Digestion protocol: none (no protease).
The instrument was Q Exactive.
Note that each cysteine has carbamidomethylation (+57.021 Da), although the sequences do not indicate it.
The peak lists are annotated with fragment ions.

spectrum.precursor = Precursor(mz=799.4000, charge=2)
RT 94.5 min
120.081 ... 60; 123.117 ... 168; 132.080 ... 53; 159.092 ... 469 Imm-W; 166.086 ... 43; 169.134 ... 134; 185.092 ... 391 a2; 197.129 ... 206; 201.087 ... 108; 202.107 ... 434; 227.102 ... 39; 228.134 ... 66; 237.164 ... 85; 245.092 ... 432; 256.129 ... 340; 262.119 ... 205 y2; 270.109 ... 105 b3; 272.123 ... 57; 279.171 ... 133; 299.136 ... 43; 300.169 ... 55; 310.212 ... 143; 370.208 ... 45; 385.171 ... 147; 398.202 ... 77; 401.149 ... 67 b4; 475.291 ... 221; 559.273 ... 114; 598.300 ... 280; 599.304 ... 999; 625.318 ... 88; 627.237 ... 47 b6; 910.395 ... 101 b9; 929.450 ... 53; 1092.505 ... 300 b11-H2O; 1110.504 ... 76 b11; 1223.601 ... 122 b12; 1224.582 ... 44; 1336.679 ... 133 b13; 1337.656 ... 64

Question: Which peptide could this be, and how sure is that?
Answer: DPGMPEPSVLSLLWG, firm